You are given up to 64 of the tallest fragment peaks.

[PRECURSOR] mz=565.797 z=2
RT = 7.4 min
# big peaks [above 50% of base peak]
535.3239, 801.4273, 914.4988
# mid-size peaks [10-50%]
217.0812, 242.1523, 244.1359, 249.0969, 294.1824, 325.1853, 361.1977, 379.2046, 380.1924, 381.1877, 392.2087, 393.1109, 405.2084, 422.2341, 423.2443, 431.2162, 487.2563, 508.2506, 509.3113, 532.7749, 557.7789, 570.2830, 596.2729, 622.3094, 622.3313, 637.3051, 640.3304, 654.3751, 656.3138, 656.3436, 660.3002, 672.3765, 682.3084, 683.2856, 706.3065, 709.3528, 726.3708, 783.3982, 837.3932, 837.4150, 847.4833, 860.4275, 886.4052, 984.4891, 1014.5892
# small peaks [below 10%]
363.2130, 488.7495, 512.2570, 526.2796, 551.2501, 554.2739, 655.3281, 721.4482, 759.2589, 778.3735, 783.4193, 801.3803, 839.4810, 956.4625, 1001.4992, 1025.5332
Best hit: SEIEHLQFK [0.99]
Chemical formula: C51H79N13O16; Matched intensity: 43%; Bonds covered: 7 of 8; Precursor neutral mass: 1129.579 Da; Order taken from the database: S1-E2
What each peak is: 217.08 -> b2, 294.18 -> y2, 380.19 -> IEH internal, 392.21 -> y6-18^2+, 405.21 -> y3-17, 422.23 -> y3, 508.25 -> EHLQ internal, 526.28 -> HLQF internal, 535.32 -> y4, 596.27 -> b5, 672.38 -> y5, 709.35 -> b6, 783.42 -> y6-18, 801.43 -> y6, 837.42 -> b7, 914.50 -> y7, 984.49 -> b8, 1025.53 -> y8-18

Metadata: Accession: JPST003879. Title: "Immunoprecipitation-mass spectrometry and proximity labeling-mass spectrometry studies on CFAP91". Taxon: Mus musculus. Conditions of this sample: method: nanoLC-MS/MS, timsTOF Pro. Peptides were produced with trypsin as the protease.